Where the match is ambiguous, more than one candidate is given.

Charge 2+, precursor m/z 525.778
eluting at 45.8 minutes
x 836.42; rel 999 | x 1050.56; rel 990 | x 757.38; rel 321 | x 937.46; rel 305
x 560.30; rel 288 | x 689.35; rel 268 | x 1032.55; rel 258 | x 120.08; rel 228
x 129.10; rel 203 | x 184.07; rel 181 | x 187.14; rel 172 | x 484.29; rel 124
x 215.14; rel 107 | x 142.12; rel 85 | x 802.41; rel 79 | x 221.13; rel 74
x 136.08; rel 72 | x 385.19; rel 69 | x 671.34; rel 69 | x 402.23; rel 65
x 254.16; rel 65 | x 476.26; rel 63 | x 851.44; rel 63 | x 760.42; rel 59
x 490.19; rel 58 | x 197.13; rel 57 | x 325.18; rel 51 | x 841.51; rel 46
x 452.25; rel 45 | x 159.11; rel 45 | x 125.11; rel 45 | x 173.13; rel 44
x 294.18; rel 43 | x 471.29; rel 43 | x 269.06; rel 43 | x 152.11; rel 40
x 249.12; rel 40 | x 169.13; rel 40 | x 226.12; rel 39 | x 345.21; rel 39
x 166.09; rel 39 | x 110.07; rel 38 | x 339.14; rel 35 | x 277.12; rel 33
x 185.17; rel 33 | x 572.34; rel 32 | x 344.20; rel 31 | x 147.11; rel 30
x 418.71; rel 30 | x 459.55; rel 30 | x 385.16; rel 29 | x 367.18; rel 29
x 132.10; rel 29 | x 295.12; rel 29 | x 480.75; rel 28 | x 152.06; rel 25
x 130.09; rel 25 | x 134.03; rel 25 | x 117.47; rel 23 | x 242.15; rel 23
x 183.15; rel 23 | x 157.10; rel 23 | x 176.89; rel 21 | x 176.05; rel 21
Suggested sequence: LTFEGTGPTK (0.99)
Modifications: none
Molecular formula: C47H75N11O16
Share of listed intensity explained: 46%
Cleavages seen: 7 of 9
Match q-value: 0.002
Protein match: Double-stranded RNA-specific editase B2 (ADARB2, Q9NS39)
Location: 165-174
Observed mass: 1049.541 Da
Assigned peaks: 120.08 = imm(F), 129.10 = y1-H2O, 130.09 = y1-NH3, 147.11 = y1, 187.14 = a2, 197.13 = b2-H2O, 215.14 = b2, 221.13 = int. TF-CO, 249.12 = int. TF, 277.12 = int. FE, 344.20 = b3-H2O, 345.21 = y3, 402.23 = y4, 418.71 = y8²⁺, 560.30 = y6, 671.34 = y7-H2O, 689.35 = y7, 836.42 = y8, 937.46 = y9

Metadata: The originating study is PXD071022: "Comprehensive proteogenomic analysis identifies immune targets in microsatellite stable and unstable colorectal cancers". The analysed material came from Homo sapiens. Sample details: material: primary tumor tissue (colon); clinical group: gastrointestinal stromal tumor; extract: HLA class I peptides (W6/32 immunoprecipitation). The peptides were measured without protease digestion. Data acquired on Orbitrap Ascend.